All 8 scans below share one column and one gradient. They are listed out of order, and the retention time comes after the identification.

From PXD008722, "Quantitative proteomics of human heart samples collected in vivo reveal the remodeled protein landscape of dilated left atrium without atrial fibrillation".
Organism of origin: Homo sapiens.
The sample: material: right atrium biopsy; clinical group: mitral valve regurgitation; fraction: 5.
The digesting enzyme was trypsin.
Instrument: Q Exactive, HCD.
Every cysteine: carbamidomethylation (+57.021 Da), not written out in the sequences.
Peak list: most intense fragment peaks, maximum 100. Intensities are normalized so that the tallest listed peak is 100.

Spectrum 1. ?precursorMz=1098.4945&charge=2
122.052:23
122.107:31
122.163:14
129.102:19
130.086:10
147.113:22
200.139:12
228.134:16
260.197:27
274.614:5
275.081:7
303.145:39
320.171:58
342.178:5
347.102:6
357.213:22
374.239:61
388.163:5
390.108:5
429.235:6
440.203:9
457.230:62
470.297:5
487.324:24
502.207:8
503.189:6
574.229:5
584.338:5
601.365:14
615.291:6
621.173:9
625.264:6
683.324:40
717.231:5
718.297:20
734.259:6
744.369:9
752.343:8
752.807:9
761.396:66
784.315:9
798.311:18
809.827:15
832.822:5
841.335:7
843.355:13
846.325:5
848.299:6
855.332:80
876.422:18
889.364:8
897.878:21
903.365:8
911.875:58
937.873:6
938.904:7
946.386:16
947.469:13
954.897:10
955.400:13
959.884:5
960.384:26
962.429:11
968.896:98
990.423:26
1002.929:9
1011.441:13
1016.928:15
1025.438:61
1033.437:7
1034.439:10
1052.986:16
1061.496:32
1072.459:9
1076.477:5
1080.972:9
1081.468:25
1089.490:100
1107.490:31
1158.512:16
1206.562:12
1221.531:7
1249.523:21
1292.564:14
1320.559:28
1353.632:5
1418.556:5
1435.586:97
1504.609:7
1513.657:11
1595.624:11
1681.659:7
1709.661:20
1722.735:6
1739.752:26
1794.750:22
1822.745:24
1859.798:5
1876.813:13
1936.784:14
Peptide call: YRHPECFVCADCNLNLK
Estimated confidence: 99%
Peak annotations: 147.113: y1; 260.197: y2; 374.239: y3; 487.324: y4; 601.365: y5; 761.396: y6; 876.422: y7; 947.469: y8; 1107.490: y9; 1206.562: y10; 1353.632: y11; 1513.657: y12; 1739.752: y14; 1876.813: y15; 938.904: y15++; 320.171: b2; 457.230: b3; 683.324: b5; 843.355: b6; 990.423: b7; 1089.490: b8; 1249.523: b9; 625.264: b9++; 1320.559: b10; 1435.586: b11; 718.297: b11++; 1595.624: b12; 798.311: b12++; 1709.661: b13; 855.332: b13++; 1822.745: b14; 911.875: b14++; 1936.784: b15; 968.896: b15++; 1025.438: b16++; 129.102: y1-H2O; 130.086: y1-NH3; 357.213: y3-NH3; 470.297: y4-NH3; 584.338: y5-NH3; 744.369: y6-NH3; 1722.735: y14-NH3; 1859.798: y15-NH3; 303.145: b2-NH3; 440.203: b3-NH3; 1072.459: b8-NH3; 1418.556: b11-NH3; 846.325: b13-H2O++; 903.365: b14-NH3++; 959.884: b15-H2O++; 960.384: b15-NH3++; 1016.928: b16-NH3++; 429.235: a3; 962.429: a7; 1061.496: a8; 1221.531: a9; 1292.564: a10; 1681.659: a13; 1794.750: a14; 200.139: internal-NL-CO; 228.134: internal-NL; 275.081: internal-CN; 342.178: internal-NLN; 347.102: internal-CAD; 388.163: internal-CNL; 390.108: internal-DCN; 502.207: internal-CNLN; 503.189: internal-DCNL
RT (min): 31.5

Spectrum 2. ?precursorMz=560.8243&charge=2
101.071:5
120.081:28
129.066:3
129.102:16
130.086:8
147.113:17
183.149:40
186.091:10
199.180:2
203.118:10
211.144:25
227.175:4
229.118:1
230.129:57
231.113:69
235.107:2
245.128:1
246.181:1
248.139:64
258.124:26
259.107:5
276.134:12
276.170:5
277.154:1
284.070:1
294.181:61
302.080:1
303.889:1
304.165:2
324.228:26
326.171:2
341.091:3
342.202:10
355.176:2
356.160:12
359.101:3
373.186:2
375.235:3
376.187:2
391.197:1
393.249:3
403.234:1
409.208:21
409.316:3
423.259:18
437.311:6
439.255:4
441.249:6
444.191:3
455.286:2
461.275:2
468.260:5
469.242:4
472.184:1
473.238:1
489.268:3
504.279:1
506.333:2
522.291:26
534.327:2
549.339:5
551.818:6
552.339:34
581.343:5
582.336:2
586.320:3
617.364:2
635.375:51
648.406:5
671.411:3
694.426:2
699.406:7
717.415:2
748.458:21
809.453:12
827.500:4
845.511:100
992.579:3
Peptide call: QFPILLDFK
Estimated confidence: 99%
Peak annotations: 147.113: y1; 294.181: y2; 409.208: y3; 522.291: y4; 635.375: y5; 748.458: y6; 845.511: y7; 423.259: y7++; 992.579: y8; 276.134: b2; 373.186: b3; 129.102: y1-H2O; 130.086: y1-NH3; 276.170: y2-H2O; 277.154: y2-NH3; 391.197: y3-H2O; 504.279: y4-H2O; 617.364: y5-H2O; 827.500: y7-H2O; 258.124: b2-H2O; 259.107: b2-NH3; 355.176: b3-H2O; 356.160: b3-NH3; 468.260: b4-H2O; 469.242: b4-NH3; 581.343: b5-H2O; 694.426: b6-H2O; 809.453: b7-H2O; 101.071: a1; 248.139: a2; 551.818: p-H2O++; 183.149: internal-PI-CO; 199.180: internal-IL-CO; 211.144: internal-PI; 227.175: internal-IL; 229.118: internal-LD; 245.128: internal-FP; 324.228: internal-PIL; 342.202: internal-LLD; 376.187: internal-LDF; 437.311: internal-PILL; 455.286: internal-ILLD; 489.268: internal-LLDF; 552.339: internal-PILLD; 699.406: internal-PILLDF; 120.081: imm F
RT (min): 54.5

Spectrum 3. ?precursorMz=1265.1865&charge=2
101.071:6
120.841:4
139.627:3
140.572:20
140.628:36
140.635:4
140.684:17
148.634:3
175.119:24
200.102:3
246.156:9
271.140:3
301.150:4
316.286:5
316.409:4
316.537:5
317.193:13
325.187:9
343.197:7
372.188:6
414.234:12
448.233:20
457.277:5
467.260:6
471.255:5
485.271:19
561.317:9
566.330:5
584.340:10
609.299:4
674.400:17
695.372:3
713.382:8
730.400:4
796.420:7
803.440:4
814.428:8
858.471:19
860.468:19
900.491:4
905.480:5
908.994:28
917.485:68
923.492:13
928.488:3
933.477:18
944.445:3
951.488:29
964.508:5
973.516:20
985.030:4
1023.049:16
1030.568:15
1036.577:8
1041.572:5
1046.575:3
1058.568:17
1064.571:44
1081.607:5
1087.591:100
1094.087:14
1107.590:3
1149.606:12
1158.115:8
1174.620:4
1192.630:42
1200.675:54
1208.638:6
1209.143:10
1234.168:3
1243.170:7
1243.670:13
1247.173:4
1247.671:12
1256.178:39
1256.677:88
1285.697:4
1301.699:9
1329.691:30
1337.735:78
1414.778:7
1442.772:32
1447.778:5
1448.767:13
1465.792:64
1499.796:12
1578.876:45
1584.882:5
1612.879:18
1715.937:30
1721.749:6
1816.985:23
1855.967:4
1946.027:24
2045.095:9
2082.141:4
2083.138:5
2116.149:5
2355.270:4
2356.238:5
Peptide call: LTQAAVETHLQHLGIGGELIMAAR
Estimated confidence: 99%
Peak annotations: 175.119: y1; 246.156: y2; 317.193: y3; 448.233: y4; 561.317: y5; 674.400: y6; 803.440: y7; 860.468: y8; 917.485: y9; 1030.568: y10; 1087.591: y11; 1200.675: y12; 1337.735: y13; 1465.792: y14; 1578.876: y15; 1715.937: y16; 858.471: y16++; 1816.985: y17; 908.994: y17++; 1946.027: y18; 973.516: y18++; 2045.095: y19; 1023.049: y19++; 1058.568: y20++; 1094.087: y21++; 1158.115: y22++; 1208.638: y23++; 343.197: b3; 414.234: b4; 485.271: b5; 584.340: b6; 713.382: b7; 814.428: b8; 951.488: b9; 1064.571: b10; 1192.630: b11; 1329.691: b12; 1442.772: b13; 1499.796: b14; 1612.879: b15; 1855.967: b18; 928.488: b18++; 985.030: b19++; 2082.141: b20; 1041.572: b20++; 1447.778: y14-H2O; 1448.767: y14-NH3; 964.508: y18-H2O++; 1149.606: y22-NH3++; 325.187: b3-H2O; 467.260: b5-H2O; 566.330: b6-H2O; 695.372: b7-H2O; 796.420: b8-H2O; 933.477: b9-H2O; 1174.620: b11-H2O; 457.277: a5; 923.492: a9; 1036.577: a10; 1301.699: a12; 1414.778: a13; 1584.882: a15; 1256.178: p-H2O++; 1256.677: p-NH3++; 200.102: internal-QA; 271.140: internal-QAA; 301.150: internal-TQA; 372.188: internal-TQAA; 101.071: imm Q; 1209.143: y23++ iso1; 2083.138: b20 iso1
RT (min): 51.0

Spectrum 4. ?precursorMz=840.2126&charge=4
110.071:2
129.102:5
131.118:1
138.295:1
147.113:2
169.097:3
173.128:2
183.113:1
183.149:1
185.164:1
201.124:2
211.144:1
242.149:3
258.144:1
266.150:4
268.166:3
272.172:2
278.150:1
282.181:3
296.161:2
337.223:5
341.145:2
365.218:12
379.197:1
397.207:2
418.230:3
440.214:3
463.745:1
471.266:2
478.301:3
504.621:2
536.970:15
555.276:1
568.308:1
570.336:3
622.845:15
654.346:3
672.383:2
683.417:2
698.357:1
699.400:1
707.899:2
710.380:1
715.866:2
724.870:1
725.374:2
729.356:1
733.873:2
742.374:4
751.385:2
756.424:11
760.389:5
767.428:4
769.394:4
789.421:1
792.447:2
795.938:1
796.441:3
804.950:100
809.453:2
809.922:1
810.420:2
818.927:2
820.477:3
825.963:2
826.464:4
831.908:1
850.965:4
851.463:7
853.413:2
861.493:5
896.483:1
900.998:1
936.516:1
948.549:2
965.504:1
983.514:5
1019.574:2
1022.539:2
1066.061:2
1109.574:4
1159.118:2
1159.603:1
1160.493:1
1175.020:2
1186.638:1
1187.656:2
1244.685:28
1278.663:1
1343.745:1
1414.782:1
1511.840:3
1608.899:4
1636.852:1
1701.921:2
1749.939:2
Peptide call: IQKPNEVSSPPTTSAVIPPAVPQAQHLVAQPR
Estimated confidence: 99%
Peak annotations: 272.172: y2; 471.266: y4; 570.336: y5; 683.417: y6; 820.477: y7; 1019.574: y9; 1244.685: y11; 622.845: y11++; 1343.745: y12; 672.383: y12++; 1414.782: y13; 707.899: y13++; 1511.840: y14; 756.424: y14++; 504.621: y14+++; 1608.899: y15; 804.950: y15++; 536.970: y15+++; 861.493: y16++; 792.447: y23+++; 242.149: b2; 710.380: b6; 809.453: b7; 896.483: b8; 983.514: b9; 1278.663: b12; 733.873: b14++; 769.394: b15++; 1636.852: b16; 818.927: b16++; 1749.939: b17; 796.441: y15-NH3++; 965.504: b9-H2O; 1159.603: b11-H2O; 724.870: b14-H2O++; 760.389: b15-H2O++; 809.922: b16-H2O++; 810.420: b16-NH3++; 169.097: internal-PA; 183.149: internal-IP-CO; 211.144: internal-IP; 258.144: internal-SAV; 266.150: internal-PPA; 268.166: internal-PAV; 278.150: internal-PPT-H2O; 296.161: internal-PPT; 341.145: internal-PNE; 365.218: internal-PPAV; 397.207: internal-PPTT; 440.214: internal-PNEV; 555.276: internal-PPTTSA; 110.071: imm H; 725.374: b14-H2O++ iso1
RT (min): 41.3

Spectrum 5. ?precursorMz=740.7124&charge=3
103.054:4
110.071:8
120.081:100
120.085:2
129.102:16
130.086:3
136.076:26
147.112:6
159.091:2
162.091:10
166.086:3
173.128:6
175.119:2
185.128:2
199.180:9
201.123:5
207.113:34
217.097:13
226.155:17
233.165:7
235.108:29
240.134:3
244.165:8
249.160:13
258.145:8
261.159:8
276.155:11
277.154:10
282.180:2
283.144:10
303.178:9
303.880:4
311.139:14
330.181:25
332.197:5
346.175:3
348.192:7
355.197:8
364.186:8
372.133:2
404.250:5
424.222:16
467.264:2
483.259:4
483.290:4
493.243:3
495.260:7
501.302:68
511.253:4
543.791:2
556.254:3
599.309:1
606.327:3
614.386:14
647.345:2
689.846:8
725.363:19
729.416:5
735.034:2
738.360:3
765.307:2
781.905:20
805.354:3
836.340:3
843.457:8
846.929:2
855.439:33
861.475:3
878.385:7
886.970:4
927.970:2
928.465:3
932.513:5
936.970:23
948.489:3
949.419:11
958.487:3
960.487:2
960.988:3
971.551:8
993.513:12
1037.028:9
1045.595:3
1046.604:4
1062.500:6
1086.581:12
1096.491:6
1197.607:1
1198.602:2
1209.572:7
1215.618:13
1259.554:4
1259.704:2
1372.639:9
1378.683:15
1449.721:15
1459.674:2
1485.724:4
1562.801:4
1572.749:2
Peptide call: FSLYFLAYEDKNDIPKEK
Estimated confidence: 99%
Peak annotations: 147.112: y1; 276.155: y2; 404.250: y3; 501.302: y4; 614.386: y5; 729.416: y6; 843.457: y7; 971.551: y8; 1086.581: y9; 543.791: y9++; 1215.618: y10; 1378.683: y11; 689.846: y11++; 1449.721: y12; 725.363: y12++; 1562.801: y13; 781.905: y13++; 855.439: y14++; 936.970: y15++; 993.513: y16++; 1037.028: y17++; 235.108: b2; 348.192: b3; 511.253: b4; 129.102: y1-H2O; 130.086: y1-NH3; 258.145: y2-H2O; 483.290: y4-H2O; 1197.607: y10-H2O; 1198.602: y10-NH3; 599.309: y10-H2O++; 846.929: y14-NH3++; 927.970: y15-H2O++; 928.465: y15-NH3++; 217.097: b2-H2O; 330.181: b3-H2O; 493.243: b4-H2O; 207.113: a2; 483.259: a4; 735.034: p-NH3+++; 173.128: internal-SL-CO; 185.128: internal-LA; 201.123: internal-SL; 226.155: internal-PK; 233.165: internal-FL-CO; 249.160: internal-LY-CO; 261.159: internal-FL; 277.154: internal-LY; 283.144: internal-YF-CO; 311.139: internal-YF; 332.197: internal-FLA; 346.175: internal-SLY-H2O; 355.197: internal-PKE; 364.186: internal-SLY; 424.222: internal-LYF; 495.260: internal-YFLA; 120.081: imm F; 136.076: imm Y
RT (min): 48.0

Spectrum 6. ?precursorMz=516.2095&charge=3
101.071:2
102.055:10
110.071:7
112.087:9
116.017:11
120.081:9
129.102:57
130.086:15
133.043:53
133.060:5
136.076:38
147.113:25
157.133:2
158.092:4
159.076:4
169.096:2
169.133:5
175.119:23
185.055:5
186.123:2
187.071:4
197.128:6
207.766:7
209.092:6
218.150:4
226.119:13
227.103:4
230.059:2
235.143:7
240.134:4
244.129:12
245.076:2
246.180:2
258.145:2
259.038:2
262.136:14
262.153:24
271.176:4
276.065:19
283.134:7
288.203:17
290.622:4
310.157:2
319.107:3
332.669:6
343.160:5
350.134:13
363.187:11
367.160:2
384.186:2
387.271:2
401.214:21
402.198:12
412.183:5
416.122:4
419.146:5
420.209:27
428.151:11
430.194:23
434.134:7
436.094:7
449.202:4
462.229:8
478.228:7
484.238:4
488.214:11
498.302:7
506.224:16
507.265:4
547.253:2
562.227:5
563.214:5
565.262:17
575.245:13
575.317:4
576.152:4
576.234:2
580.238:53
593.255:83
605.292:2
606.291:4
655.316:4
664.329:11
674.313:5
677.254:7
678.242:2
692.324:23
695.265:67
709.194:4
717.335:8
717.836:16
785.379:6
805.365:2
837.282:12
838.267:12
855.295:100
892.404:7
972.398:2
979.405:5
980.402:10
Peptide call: DKGEYVCDCGTDK
Estimated confidence: 99%
Peak annotations: 147.113: y1; 262.136: y2; 363.187: y3; 420.209: y4; 580.238: y5; 290.622: y5++; 695.265: y6; 855.295: y7; 428.151: y7++; 244.129: b2; 430.194: b4; 593.255: b5; 692.324: b6; 129.102: y1-H2O; 130.086: y1-NH3; 402.198: y4-H2O; 562.227: y5-H2O; 563.214: y5-NH3; 677.254: y6-H2O; 678.242: y6-NH3; 837.282: y7-H2O; 838.267: y7-NH3; 419.146: y7-H2O++; 226.119: b2-H2O; 227.103: b2-NH3; 412.183: b4-H2O; 575.245: b5-H2O; 576.234: b5-NH3; 674.313: b6-H2O; 565.262: a5; 664.329: a6; 159.076: internal-GT; 186.123: internal-KG; 187.071: internal-GE; 276.065: internal-CD; 319.107: internal-CGT; 350.134: internal-GEY; 434.134: internal-DCGT; 436.094: internal-CDC; 449.202: internal-GEYV; 478.228: internal-KGEY; 102.055: imm E; 133.043: imm C(cam); 136.076: imm Y
RT (min): 11.6

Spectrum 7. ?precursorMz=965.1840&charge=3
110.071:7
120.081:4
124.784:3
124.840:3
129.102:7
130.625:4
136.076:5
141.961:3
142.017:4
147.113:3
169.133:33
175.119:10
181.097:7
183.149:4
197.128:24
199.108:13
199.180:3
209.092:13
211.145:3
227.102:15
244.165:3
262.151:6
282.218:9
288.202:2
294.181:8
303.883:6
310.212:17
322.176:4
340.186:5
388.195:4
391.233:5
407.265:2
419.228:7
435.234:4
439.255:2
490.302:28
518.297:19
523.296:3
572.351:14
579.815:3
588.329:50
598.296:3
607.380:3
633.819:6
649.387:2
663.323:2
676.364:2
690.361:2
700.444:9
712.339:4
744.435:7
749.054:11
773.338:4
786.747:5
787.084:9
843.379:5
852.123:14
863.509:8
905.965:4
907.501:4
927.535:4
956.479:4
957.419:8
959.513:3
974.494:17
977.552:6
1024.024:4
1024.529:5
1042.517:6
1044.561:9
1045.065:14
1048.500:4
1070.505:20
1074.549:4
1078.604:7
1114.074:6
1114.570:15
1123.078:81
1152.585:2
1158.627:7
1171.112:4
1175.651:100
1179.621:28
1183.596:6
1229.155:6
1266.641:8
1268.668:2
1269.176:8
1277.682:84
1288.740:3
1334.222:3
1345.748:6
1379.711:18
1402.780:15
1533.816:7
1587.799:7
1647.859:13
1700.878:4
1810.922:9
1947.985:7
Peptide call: EPIPVLPTVHYNMGGIPTNYKGQVLR
Estimated confidence: 99%
Peak annotations: 175.119: y1; 288.202: y2; 572.351: y5; 700.444: y6; 863.509: y7; 977.552: y8; 1078.604: y9; 1175.651: y10; 588.329: y10++; 1288.740: y11; 1345.748: y12; 1402.780: y13; 1533.816: y14; 1647.859: y15; 1810.922: y16; 905.965: y16++; 1947.985: y17; 974.494: y17++; 1024.024: y18++; 1074.549: y19++; 1123.078: y20++; 1179.621: y21++; 1229.155: y22++; 1277.682: y23++; 852.123: y23+++; 1334.222: y24++; 227.102: b2; 340.186: b3; 649.387: b6; 1158.627: y10-NH3; 579.815: y10-NH3++; 1114.074: y20-H2O++; 1114.570: y20-NH3++; 1171.112: y21-NH3++; 1268.668: y23-H2O++; 1269.176: y23-NH3++; 209.092: b2-H2O; 322.176: b3-H2O; 419.228: b4-H2O; 518.297: b5-H2O; 1587.799: b15-H2O; 1700.878: b16-H2O; 1152.585: b21-H2O++; 199.108: a2; 959.513: p-NH3+++; 169.133: internal-PV-CO; 183.149: internal-PI-CO; 197.128: internal-PV; 211.145: internal-PI; 310.212: internal-IPV; 407.265: internal-PIPV; 435.234: internal-PTVH; 598.296: internal-PTVHY; 607.380: internal-PVLPTV; 712.339: internal-PTVHYN; 110.071: imm H; 136.076: imm Y; 1024.529: y18++ iso1
RT (min): 50.4

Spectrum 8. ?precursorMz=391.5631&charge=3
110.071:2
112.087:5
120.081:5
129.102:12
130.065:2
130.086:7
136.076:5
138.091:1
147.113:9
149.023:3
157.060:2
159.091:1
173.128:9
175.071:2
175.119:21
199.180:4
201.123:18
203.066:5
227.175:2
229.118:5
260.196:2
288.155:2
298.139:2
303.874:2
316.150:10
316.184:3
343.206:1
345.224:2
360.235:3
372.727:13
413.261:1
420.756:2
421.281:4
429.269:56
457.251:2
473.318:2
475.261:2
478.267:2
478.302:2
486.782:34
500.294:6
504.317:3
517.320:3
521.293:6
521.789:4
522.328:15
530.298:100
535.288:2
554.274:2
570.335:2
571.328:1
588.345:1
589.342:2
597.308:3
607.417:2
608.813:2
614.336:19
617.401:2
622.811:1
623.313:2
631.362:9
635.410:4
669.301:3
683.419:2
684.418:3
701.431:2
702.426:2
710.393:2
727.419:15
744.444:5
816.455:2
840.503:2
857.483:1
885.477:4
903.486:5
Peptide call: ISDILNSVRR
Estimated confidence: 99%
Peak annotations: 175.119: y1; 517.320: y4; 631.362: y5; 316.184: y5++; 744.444: y6; 372.727: y6++; 429.269: y7++; 486.782: y8++; 530.298: y9++; 201.123: b2; 316.150: b3; 413.261: y3-NH3; 500.294: y4-NH3; 614.336: y5-NH3; 727.419: y6-NH3; 840.503: y7-NH3; 420.756: y7-NH3++; 478.267: y8-NH3++; 521.293: y9-H2O++; 521.789: y9-NH3++; 298.139: b3-H2O; 173.128: a2; 288.155: a3; 175.071: internal-SD-CO; 199.180: internal-IL-CO; 203.066: internal-SD; 227.175: internal-IL; 229.118: internal-DI; 343.206: internal-SVR; 457.251: internal-NSVR; 112.087: imm R-NH3
RT (min): 27.5